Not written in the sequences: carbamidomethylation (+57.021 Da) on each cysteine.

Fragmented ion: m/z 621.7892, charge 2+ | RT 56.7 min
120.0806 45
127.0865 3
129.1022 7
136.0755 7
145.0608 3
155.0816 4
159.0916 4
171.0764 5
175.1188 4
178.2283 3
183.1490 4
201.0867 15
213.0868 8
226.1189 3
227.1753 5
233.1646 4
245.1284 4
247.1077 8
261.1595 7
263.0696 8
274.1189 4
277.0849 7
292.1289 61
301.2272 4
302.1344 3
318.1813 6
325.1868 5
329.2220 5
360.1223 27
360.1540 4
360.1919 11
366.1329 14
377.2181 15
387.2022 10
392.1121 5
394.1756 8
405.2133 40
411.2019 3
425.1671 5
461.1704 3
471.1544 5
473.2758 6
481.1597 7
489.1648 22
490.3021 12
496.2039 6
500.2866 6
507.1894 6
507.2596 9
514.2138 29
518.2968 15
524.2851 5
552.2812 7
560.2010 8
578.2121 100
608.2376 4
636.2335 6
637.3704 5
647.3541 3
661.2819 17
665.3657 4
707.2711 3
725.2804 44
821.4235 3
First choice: SGFLLFPDM(ox)EA
Match probability: 0.99
Not ruled out: none found
Mods: oxidation on M9; Molecular formula: C57H83N11O18S; Calculated monoisotopic mass: 1241.5638 Da; Intensity explained: 79%; Backbone bonds with an ion: 7 of 10; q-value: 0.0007; Measured neutral mass: 1241.564 Da; Specificity: one end was not made by the enzyme; Residues whose order the peaks leave open: S1-G2, M9-A11
Peak assignments:
Imm-F	120.0806
b2	145.0608
y2-H2O	201.0867
int PD	213.0868
int LL	227.1753
int FL-CO	233.1646
int FP	245.1284
int FL	261.1595
int DM(ox)	263.0696
b3-H2O	274.1189
int M(ox)E	277.0849
b3	292.1289
y3-CH4SO	302.1344
int GFL	318.1813
int PDM(ox)	360.1223
int FPD	360.1540
y3	366.1329
a4	377.2181
b4-H2O	387.2022
int DM(ox)E	392.1121
b4	405.2133
y4	481.1597
int PDM(ox)E	489.1648
a5	490.3021
b5-H2O	500.2866
int FPDM(ox)	507.1894
y5-CH4SO	514.2138
b5	518.2968
y5-H2O	560.2010
y5	578.2121
a6	637.3704
b6-H2O	647.3541
y6-CH4SO	661.2819
b6	665.3657
y6-H2O	707.2711
y6	725.2804

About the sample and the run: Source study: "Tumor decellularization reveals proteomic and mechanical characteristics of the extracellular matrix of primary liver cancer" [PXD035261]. In terms of species, the sample is from Homo sapiens. Digestion protease: trypsin. The fragmentation method was HCD, and the measurements were made on Orbitrap Fusion Lumos.